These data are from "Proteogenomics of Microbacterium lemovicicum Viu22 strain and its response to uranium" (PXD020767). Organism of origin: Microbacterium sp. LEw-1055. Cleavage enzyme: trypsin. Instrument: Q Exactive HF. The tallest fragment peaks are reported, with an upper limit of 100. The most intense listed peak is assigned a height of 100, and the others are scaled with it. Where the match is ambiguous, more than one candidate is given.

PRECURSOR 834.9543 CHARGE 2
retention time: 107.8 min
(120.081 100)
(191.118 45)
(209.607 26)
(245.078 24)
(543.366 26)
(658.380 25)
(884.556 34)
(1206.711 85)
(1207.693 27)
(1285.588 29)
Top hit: AFDEPGPALIDVVVAR
Assignment confidence: 0.90
Formula: C76H121N19O23; Calculated monoisotopic mass: 1667.8883 Da; Precursor mass error: +3.5 ppm; Backbone bonds with an ion: 4 of 15; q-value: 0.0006; Precursor neutral mass: 1667.894 Da; Order not shown by the fragments: A1-E4, P5-A8, V12-R16
Fragment assignments:
120.081 imm F
191.118 a2
245.078 DE internal
543.366 y5
658.380 y6
884.556 y8
1206.711 y12